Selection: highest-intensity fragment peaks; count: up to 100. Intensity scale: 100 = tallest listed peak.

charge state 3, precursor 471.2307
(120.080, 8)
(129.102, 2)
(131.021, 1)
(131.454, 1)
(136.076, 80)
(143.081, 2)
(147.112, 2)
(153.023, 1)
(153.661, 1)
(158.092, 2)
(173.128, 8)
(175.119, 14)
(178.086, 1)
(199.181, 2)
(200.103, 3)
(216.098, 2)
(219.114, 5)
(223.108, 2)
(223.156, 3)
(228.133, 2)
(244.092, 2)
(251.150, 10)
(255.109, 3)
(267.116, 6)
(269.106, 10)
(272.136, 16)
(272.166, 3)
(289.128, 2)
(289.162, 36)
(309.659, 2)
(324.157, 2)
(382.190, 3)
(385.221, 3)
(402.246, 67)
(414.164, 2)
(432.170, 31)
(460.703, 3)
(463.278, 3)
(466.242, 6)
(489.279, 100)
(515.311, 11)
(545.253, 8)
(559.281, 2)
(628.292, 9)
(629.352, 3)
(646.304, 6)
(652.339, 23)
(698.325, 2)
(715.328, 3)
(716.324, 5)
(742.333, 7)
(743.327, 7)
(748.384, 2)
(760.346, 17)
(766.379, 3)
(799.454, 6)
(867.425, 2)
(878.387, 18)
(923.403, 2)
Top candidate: YMHLTNYSINR (almost certain)
Calculated monoisotopic mass: 1410.6714 Da
Error: -0.8 ppm
Matched intensity: 80%
Bonds covered: 8 of 10
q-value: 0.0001
Stretches of unproven order: Y1-H3
Explained peaks:
| m/z | ion |
|---|---|
| 136.076 | immonium Y |
| 158.092 | y1-17 |
| 175.119 | y1 |
| 216.098 | internal-TN |
| 223.156 | internal-HL-28 |
| 228.133 | internal-IN |
| 251.150 | internal-HL |
| 267.116 | a2 |
| 269.106 | internal-MH |
| 272.136 | y2-17 |
| 289.162 | y2 |
| 382.190 | internal-MHL |
| 385.221 | y3-17 |
| 402.246 | y3 |
| 414.164 | b3-18 |
| 432.170 | b3 |
| 466.242 | internal-HLTN |
| 489.279 | y4 |
| 545.253 | b4 |
| 628.292 | b5-18 |
| 646.304 | b5 |
| 652.339 | y5 |
| 742.333 | b6-18 |
| 760.346 | b6 |
| 766.379 | y6 |
| 867.425 | y7 |
| 923.403 | b7 |

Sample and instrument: The study's record names Spodoptera frugiperda and Trichoplusia ni. Proteogenomic resource study building genome assemblies and gene predictions for the insect cell lines Sf21 (Spodoptera frugiperda) and High Five (Trichoplusia ni). Deep proteomes of each cell line were acquired to validate predicted genes; there is no experimental treatment. Recorded for this sample: strain: High Five; material: cells; extract: tryptic peptides, high pH reversed-phase prefractionated; method: MaxQuant Andromeda peak list, HCD FTMS. Protein digestion was performed with trypsin. Note that fragments of known charge are reported as if singly charged.